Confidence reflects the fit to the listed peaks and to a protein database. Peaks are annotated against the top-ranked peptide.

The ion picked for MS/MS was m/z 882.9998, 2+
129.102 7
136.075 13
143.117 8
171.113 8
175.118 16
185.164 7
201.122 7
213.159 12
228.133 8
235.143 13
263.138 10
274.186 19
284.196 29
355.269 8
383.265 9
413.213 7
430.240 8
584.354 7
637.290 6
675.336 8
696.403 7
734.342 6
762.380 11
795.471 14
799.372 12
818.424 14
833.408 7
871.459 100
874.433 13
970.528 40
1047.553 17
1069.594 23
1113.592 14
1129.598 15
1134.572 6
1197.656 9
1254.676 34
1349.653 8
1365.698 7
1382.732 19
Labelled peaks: int(AV-CO) = 143.117 | int(AV) = 171.113 | y1 = 175.118 | a2 = 185.164 | b2 = 213.159 | int(VQ) = 228.133 | y2 = 274.186 | b3 = 284.196 | a4 = 355.269 | b4 = 383.265 | int(VQGQ) = 413.213 | b7 = 696.403 | b8 = 795.471 | y8 = 871.459 | y9 = 970.528 | y10 = 1069.594 | y11 = 1197.656 | y12 = 1254.676 | y13-NH3 = 1365.698 | y13 = 1382.732
Putative IDs:
1. VLAVQGQVVPATNVDVR [secure]
Theoretical neutral mass: 1763.9894 Da
Precursor mass error: -2.5 ppm
Cleavages seen: 10 of 16

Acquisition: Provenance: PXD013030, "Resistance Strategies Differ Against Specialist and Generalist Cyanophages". Conditions of this sample: organism: Synechococcus; treatment: cyanophage infection. Proteins were digested with trypsin. Precursors were fragmented using HCD; instrument: Q Exactive.